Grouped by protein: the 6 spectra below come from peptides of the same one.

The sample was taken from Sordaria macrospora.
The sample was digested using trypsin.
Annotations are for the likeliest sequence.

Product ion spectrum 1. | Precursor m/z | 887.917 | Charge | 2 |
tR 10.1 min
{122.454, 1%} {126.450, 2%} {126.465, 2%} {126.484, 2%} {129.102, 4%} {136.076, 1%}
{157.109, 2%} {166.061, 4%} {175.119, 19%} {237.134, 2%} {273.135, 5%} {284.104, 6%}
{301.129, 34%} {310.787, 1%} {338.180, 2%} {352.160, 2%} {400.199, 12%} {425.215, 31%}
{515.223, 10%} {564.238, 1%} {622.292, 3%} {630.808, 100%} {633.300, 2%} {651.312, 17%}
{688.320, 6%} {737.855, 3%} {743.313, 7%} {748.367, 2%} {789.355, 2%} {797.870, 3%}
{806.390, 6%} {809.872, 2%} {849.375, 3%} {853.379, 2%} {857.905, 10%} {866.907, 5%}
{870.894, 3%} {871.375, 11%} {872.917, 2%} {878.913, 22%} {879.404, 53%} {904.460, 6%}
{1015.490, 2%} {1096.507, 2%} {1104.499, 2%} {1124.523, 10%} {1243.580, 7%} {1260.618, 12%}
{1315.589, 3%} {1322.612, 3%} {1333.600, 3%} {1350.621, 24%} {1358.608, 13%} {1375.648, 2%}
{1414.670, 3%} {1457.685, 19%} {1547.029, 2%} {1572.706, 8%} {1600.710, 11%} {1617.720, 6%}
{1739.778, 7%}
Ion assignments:
ion	m/z
y1+ +R	175.119
y2+ +Y	338.180
y3+ +S	425.215
y5+ +PE	651.312
y7+ +PR	904.460
y10+ +NNQ	1260.618
y10++	630.808
y11+ +D	1375.648
y11++	688.320
y12++ +V	737.855
y13++ +H	806.390
b2+ +YH	301.129
b3+ +V	400.199
b4+ +D	515.223
b6+ +NN	743.313
b7+ +Q	871.375
b9+ +PR	1124.523
b11+ +PE	1350.621
b13+ +SY	1600.710
y1-H2O+	157.109
y5-H2O+	633.300
y8-NH3+	1015.490
y10-NH3+	1243.580
y10-NH3++	622.292
y11-NH3+	1358.608
y12-NH3+	1457.685
y13-NH3++	797.870
b11-NH3+	1333.600
a2+	273.135
parent-H2O++	878.913
parent-NH3++	879.404
int. HV	237.134
int. HVD	352.160
Imm-Y	136.076
Peptide: YHVDNNQPRPESYR
Certainty: 99%

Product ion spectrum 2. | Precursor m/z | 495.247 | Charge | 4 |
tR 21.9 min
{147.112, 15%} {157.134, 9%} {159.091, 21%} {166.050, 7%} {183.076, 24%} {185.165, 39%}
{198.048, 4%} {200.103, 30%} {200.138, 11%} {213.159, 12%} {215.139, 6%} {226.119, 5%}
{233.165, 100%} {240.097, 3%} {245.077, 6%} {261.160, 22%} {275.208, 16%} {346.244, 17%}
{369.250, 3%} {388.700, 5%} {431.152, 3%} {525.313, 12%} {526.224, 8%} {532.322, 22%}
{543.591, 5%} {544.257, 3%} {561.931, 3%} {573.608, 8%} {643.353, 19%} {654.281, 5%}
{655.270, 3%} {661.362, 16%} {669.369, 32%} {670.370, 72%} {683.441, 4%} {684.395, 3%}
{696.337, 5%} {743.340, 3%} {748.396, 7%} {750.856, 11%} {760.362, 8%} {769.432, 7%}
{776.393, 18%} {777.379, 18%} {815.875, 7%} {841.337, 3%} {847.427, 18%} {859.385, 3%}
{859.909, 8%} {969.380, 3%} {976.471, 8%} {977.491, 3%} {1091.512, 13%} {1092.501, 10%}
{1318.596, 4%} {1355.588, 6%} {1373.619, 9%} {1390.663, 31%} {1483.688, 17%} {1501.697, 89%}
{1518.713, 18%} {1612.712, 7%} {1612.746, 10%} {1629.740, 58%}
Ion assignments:
ion	m/z
y1+ +K	147.112
y2+ +K	275.208
y3+ +A	346.244
y4+ +W	532.322
y5+ +E	661.362
y6+ +D	776.393
y6++	388.700
y7+ +A	847.427
y8+ +E	976.471
y12+	1390.663
y13+ +Q	1518.713
b2+ +FL	261.160
y5-H2O+	643.353
y12-NH3+	1373.619
y13-NH3+	1501.697
y13-H2O++	750.856
y14-NH3+	1629.740
a2+	233.165
int. AQ	200.103
int. AK	200.138
int. DE	245.077
int. DEW	431.152
Imm-W	159.091
Peptide: FLAQQGNKDEADEWAKK
Certainty: 99%

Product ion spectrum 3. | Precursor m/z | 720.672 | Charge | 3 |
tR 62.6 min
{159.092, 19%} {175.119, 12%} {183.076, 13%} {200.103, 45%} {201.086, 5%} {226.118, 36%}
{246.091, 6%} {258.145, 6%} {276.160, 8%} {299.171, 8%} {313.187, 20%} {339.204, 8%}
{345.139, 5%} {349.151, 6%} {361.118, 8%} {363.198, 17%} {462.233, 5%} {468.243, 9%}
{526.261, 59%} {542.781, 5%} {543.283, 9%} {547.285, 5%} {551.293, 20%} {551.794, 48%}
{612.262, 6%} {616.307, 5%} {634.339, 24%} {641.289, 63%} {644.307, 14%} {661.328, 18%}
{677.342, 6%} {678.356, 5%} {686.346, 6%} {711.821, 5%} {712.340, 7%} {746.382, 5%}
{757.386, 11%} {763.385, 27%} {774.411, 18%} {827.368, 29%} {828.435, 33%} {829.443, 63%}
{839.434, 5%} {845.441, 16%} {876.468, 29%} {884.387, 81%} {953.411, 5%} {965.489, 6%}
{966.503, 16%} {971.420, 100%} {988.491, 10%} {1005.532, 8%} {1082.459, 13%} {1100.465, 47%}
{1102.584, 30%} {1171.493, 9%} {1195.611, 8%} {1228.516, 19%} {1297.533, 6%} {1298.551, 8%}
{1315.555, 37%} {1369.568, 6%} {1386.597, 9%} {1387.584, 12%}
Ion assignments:
ion	m/z
y1+ +R	175.119
y3+ +ST	363.198
y4+ +Y	526.261
y5+ +D	641.289
y6+ +W	827.368
y7+ +G	884.387
y8+ +S	971.420
y9+ +E	1100.465
y10+ +A	1171.493
y11+ +G	1228.516
y12+ +S	1315.555
y13+ +A	1386.597
b2+ +AQ	200.103
b3+ +L	313.187
b5+ +YA	547.285
b6+ +N	661.328
b7+ +L	774.411
b8+ +A	845.441
y8-H2O+	953.411
y9-H2O+	1082.459
y12-H2O+	1297.533
y13-NH3+	1369.568
b2-NH3+	183.076
b6-NH3+	644.307
b7-NH3+	757.386
int. AE	201.086
int. ANL	299.171
int. SGAE	345.139
int. YAN	349.151
int. LYAN	462.233
Imm-W	159.092
Peptide: AQLYANLASGAESGWDYSTR
Certainty: 99%

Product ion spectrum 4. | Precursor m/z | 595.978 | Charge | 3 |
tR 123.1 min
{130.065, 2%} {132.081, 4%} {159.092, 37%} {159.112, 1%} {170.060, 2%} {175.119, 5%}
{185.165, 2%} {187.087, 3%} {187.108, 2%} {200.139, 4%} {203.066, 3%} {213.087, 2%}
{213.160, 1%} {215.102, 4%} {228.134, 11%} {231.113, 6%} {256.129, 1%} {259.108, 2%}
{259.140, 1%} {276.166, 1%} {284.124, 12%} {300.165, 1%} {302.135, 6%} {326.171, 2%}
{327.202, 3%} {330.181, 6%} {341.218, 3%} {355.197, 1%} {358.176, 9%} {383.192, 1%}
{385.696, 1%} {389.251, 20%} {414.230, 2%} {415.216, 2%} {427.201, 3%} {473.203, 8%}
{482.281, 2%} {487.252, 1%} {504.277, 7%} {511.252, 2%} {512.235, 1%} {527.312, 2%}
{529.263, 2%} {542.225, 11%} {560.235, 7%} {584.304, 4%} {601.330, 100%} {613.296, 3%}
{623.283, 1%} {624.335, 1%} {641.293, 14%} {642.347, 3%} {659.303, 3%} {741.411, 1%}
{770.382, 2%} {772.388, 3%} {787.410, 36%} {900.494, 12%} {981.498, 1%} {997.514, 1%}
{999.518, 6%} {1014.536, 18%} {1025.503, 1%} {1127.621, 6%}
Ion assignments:
ion	m/z
y1+ +R	175.119
y2+ +T	276.166
y3+ +L	389.251
y4+ +D	504.277
y5+ +P	601.330
y6+ +W	787.410
y7+ +I	900.494
y8+ +N	1014.536
y9+ +I	1127.621
b2+ +(-17.03)-QF	259.108
b3+ +V	358.176
b4+ +D	473.203
b5+ +S	560.235
b6+ +V	659.303
b7+ +I	772.388
b9+ +NI	999.518
y2-NH3+	259.140
y4-NH3+	487.252
y5-NH3+	584.304
y6-NH3+	770.382
y6-NH3++	385.696
y8-NH3+	997.514
b5-H2O+	542.225
b6-H2O+	641.293
b9-H2O+	981.498
a2+	231.113
a3+	330.181
int. SV-CO	159.112
int. VI-CO	185.165
int. SV	187.108
int. IN-CO	200.139
int. DS	203.066
int. PD	213.087
int. VI	213.160
int. VD	215.102
int. IN	228.134
int. VDS-H2O	284.124
int. VDS	302.135
int. PDL	326.171
int. VIN	327.202
int. INI	341.218
int. DSVI	415.216
Imm-W	159.092
Peptide: (-17.03)-QFVDSVINIWPDLTR
Certainty: 99%

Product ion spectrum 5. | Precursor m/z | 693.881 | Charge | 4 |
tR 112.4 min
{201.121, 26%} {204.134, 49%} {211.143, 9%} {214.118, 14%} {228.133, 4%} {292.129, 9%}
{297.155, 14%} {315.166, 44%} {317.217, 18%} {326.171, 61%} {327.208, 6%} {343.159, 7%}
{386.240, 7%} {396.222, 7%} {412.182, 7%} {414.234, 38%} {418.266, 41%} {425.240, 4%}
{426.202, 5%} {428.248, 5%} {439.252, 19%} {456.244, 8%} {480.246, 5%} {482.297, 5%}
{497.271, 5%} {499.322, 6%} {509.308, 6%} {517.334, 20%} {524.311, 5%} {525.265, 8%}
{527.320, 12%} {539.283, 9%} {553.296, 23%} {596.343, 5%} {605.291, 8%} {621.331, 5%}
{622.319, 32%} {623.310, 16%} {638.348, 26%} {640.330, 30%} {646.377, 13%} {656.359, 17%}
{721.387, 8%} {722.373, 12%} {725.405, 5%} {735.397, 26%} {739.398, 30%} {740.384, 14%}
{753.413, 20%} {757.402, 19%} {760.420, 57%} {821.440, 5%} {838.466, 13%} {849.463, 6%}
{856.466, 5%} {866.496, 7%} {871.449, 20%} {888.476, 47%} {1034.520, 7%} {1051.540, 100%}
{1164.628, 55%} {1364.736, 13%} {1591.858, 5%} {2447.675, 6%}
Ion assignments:
ion	m/z
y2+ +GK	204.134
y3+ +I	317.217
y4+ +T	418.266
y5+ +V	517.334
y6+ +E	646.377
y7+ +N	760.420
y8+ +Q	888.476
y9+ +Y	1051.540
y10+ +L	1164.628
y12+ +SI	1364.736
y14+ +LN	1591.858
b2+ +SL	201.121
b3+ +N	315.166
b4+ +V	414.234
b5+ +L	527.320
b6+ +E	656.359
b7+ +T	757.402
b8+ +V	856.466
y5-H2O+	499.322
y8-NH3+	871.449
y9-NH3+	1034.520
b3-H2O+	297.155
b4-H2O+	396.222
b5-H2O+	509.308
b6-H2O+	638.348
b7-H2O+	739.398
b7-NH3+	740.384
b8-H2O+	838.466
a4+	386.240
int. PI	211.143
int. NV	214.118
int. LN	228.133
int. YQ	292.129
int. PID	326.171
int. DLN	343.159
int. VPID	425.240
int. LNSI	428.248
int. PIDL	439.252
int. NVLE	456.244
int. PIDLN	553.296
int. PIDLNS	640.330
Peptide: SLNVLETVPIDLNSILYQNEVTIGK
Certainty: 99%

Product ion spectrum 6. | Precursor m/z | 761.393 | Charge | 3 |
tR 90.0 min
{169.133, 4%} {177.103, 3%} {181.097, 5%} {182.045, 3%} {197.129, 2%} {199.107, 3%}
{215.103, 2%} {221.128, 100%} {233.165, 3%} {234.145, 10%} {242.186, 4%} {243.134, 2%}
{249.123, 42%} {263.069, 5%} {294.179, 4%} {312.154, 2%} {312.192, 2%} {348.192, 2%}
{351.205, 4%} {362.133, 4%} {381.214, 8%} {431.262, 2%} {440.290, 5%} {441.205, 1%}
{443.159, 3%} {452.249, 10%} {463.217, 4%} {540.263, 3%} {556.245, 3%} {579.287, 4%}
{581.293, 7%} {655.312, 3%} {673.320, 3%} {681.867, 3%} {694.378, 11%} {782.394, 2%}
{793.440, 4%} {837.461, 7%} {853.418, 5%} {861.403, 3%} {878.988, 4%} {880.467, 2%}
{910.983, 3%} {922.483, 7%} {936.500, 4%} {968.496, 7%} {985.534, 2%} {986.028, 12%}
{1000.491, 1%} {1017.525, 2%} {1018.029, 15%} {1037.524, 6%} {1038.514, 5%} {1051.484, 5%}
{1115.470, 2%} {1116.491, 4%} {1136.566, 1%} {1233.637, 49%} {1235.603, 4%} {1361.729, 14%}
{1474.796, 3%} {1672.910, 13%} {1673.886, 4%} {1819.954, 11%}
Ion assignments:
ion	m/z
y2+ +SK	234.145
y3+ +F	381.214
y4+ +A	452.249
y5+ +E	581.293
y6+ +L	694.378
y7+ +V	793.440
y8+ +E	922.483
y9+ +D	1037.524
y11+ +PV	1233.637
y12+ +K	1361.729
y13+ +I	1474.796
y15+ +PT	1672.910
y16+ +M(+15.99)	1819.954
y18++ +VD	1017.525
b2+ +TF	249.123
b3+ +V	348.192
b4+ +D	463.217
b9-CH4SO+	985.534
a2+	221.128
int. PV-CO	169.133
int. PT-H2O	181.097
int. PV	197.129
int. PT	199.107
int. VD	215.103
int. IK	242.186
int. LE	243.134
int. DM(+15.99)	263.069
int. PTI-H2O	294.179
int. PVD	312.154
int. PTI	312.192
int. PTIK	440.290
int. PVDEV	540.263
Peptide: TFVDM(+15.99)PTIKPVDEVLEAFSK
Certainty: 99%

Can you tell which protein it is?
Trehalase (SMACR_00220, A0A8S9A3Y8).

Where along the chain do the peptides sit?
TFVDMPTIKPVDEVLEAFSK (58-77), QFVDSVINIWPDLTR (128-142), YHVDNNQPRPESYR (283-296), AQLYANLASGAESGWDYSTR (327-346), SLNVLETVPIDLNSILYQNEVTIGK (364-388), FLAQQGNKDEADEWAKK (389-405).

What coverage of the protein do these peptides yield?
covered=111; length=686 residues; coverage=16%